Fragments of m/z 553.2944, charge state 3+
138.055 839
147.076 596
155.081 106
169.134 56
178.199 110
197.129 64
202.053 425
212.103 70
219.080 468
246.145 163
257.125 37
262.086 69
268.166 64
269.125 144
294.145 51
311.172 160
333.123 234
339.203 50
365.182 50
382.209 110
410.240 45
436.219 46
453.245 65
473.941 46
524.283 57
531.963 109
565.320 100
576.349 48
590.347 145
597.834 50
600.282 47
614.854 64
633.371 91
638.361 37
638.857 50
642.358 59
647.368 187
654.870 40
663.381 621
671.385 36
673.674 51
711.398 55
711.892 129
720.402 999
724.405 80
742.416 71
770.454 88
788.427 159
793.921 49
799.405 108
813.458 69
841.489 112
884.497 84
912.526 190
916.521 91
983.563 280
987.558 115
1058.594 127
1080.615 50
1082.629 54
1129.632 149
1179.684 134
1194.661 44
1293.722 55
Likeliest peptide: AM(ox)NPVAAAKSKAGQAVQ
Probability correct: 0.99
Modifications: oxidation on M2
Formula: C69H120N22O23S
Theoretical neutral mass: 1656.8617 Da
Explained intensity: 58%
Bonds covered: 11 of 16
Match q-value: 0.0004
From protein: Uncharacterized protein (LOC112291085, A9RXR2)
Observed mass: 1656.861 Da
Order not shown by the fragments: S10-A15
Peak annotations: y1 147.08, y2 246.15, y8 788.43, y9 916.52, y10 987.56, y11 1058.59, y12 1129.63, y12++ 565.32, y13++ 614.85, y14++ 663.38, y15++ 720.40, y16++ 793.92, b2 219.08, b3 333.12, b6 600.28, y14-NH3++ 654.87, y15-H2O++ 711.40, y15-NH3++ 711.89, b2-CH4SO 155.08, b3-CH4SO 269.13, parent-CH4SO+++ 531.96, PV-CO internal 169.13, PV internal 197.13, NP internal 212.10, AGQ internal 257.13, M(ox)N internal 262.09, PVA internal 268.17, NPV internal 311.17, PVAA internal 339.20, NPVA internal 382.21, PVAAA internal 410.24

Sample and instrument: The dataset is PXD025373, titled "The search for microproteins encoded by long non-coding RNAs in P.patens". Sample source (organism): Physcomitrium patens. Recorded for this sample: material: gametophore; extract: endogenous peptides. Protease: none. Spectra from Q Exactive HF, fragmentation method HCD.